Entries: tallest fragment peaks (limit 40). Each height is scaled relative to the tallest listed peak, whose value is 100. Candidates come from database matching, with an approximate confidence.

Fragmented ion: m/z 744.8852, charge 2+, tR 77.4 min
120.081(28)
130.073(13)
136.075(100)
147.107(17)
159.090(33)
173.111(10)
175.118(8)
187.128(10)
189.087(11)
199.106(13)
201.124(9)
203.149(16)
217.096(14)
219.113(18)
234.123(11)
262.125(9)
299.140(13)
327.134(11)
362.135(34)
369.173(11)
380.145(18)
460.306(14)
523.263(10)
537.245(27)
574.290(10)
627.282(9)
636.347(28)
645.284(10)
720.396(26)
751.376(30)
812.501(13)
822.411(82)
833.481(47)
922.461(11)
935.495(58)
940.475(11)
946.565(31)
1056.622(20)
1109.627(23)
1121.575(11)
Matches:
1. DTYYILMESLIK (confidence 90%)
Calculated monoisotopic mass: 1487.7582 Da
Precursor error: -1.6 ppm
Measured neutral mass: 1487.756 Da
Residues whose order the peaks leave open: D1-Y3, M7-K12
Fragment annotation:
720.396: y6
833.481: y7
946.565: y8
1109.627: y9
380.145: b3
362.135: b3-H2O
189.087: a2
136.075: Y immonium

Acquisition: Proteins were digested with trypsin.